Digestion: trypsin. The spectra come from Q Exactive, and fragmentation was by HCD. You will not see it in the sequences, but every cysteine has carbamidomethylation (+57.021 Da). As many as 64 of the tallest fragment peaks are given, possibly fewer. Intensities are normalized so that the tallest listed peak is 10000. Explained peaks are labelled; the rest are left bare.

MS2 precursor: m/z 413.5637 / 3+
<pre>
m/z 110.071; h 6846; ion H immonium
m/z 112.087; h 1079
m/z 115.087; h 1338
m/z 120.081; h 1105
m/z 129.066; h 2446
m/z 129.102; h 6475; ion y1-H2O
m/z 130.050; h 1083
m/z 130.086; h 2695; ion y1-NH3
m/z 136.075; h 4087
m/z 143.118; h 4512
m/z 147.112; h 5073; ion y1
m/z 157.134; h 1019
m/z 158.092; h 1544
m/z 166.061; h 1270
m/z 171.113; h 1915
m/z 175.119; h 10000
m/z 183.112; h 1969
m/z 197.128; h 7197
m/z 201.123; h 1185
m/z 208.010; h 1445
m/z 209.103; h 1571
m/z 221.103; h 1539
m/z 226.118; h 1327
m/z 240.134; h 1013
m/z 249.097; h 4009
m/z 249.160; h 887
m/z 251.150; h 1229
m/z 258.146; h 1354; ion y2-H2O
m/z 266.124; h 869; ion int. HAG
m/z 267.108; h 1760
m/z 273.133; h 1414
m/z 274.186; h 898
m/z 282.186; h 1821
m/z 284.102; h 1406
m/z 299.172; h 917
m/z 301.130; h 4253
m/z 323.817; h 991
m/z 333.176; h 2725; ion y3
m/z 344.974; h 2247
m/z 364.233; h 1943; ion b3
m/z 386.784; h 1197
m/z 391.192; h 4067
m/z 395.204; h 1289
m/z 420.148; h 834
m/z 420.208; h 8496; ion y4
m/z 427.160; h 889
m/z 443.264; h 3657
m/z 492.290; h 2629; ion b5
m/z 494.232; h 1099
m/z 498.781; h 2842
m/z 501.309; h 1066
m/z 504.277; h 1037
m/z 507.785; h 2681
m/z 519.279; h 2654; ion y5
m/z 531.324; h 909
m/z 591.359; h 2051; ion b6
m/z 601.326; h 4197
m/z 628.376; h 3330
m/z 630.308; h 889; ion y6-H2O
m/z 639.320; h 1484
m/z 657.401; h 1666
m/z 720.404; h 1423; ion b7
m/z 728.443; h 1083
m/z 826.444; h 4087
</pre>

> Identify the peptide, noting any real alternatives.
LLHAGVEVSGEK
Probability: 99%

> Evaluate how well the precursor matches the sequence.
We calculate m/z 413.5628, so the error is +2.1 ppm.

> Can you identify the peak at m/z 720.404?
Peak m/z 720.404 -> b7: the first 7 residues (LLHAGVE), charge 1+.

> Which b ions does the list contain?
b3, b5, b6 and b7.

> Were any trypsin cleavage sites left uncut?
Zero.